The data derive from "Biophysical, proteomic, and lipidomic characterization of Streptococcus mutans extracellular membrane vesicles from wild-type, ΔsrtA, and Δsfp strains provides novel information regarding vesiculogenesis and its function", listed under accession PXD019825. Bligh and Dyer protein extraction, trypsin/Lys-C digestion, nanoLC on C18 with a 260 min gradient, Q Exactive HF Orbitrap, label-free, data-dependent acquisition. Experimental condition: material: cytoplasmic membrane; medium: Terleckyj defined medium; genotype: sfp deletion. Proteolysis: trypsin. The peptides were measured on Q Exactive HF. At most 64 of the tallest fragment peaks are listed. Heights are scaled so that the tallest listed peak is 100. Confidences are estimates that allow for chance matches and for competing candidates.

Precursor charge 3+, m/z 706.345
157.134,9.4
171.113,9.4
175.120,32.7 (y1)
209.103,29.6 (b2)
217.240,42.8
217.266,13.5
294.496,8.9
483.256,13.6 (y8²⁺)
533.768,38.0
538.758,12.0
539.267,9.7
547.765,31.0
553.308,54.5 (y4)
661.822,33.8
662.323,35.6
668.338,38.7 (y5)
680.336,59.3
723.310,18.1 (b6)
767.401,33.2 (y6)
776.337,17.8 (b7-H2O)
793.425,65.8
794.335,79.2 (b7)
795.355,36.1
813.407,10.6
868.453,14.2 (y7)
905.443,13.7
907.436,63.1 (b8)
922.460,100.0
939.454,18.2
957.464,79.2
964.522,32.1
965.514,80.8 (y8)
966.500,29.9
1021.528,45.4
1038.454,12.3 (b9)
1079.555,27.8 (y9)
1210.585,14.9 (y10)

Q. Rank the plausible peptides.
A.
1) HAYSYTAIMNPTVN[+0.9840]SYKR, probability 99%